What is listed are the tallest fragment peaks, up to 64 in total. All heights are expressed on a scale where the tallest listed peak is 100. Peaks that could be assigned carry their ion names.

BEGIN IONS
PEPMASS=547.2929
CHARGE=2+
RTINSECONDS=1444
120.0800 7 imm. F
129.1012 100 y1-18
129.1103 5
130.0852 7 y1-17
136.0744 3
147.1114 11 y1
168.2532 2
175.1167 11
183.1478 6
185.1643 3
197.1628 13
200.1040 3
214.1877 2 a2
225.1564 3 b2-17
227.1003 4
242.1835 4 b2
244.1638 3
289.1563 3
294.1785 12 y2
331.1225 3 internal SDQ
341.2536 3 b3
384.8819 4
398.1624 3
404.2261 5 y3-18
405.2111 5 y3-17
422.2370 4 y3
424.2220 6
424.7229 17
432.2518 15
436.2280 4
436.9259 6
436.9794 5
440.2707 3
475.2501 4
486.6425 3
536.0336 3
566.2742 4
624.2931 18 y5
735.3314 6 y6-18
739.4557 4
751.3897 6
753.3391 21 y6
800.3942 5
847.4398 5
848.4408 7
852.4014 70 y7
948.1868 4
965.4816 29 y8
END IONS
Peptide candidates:
1. KIVESDQFK (99%)
Formula: C49H80N12O16; Bond coverage: 7 of 8; Source protein: Heat shock transcription factor, Y-linked (HSFY1, Q96LI6); Organism: Homo sapiens; Precursor neutral mass: 1092.571 Da; Residues the ladder does not order: S5-D6

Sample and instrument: The sample under study is from Homo sapiens. Fragmentation by HCD.